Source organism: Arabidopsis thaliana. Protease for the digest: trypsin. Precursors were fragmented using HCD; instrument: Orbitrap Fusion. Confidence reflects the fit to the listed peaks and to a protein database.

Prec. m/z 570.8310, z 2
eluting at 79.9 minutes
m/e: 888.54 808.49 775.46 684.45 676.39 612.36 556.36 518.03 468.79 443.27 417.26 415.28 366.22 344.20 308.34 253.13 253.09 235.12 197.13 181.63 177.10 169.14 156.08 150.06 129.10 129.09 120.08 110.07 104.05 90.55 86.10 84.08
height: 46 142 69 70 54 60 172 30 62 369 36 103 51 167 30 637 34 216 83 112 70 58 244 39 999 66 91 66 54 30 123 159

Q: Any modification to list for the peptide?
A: No, nothing to report.

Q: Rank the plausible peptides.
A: GFKPVFVIPH - 99%

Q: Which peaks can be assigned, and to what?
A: 156.08 = y1 +H, 253.13 = y2 +P, 366.22 = y3 +I, 612.36 = y5 +FV, 808.49 = y7 +PV, 468.79 = y8(2+) +K, 676.39 = b6, 775.46 = b7 +V, 888.54 = b8 +I, 235.12 = y2-18, 177.10 = a2, 344.20 = PVF internal, 443.27 = PVFV internal, 556.36 = PVFVI internal, 84.08 = Imm-K-17, 86.10 = Imm-L/I, 110.07 = Imm-H, 120.08 = Imm-F

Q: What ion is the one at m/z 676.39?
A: The signal at m/z 676.39 corresponds to b6, namely the first 6 residues (GFKPVF), charge 1+.

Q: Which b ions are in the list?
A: b6, b7 and b8.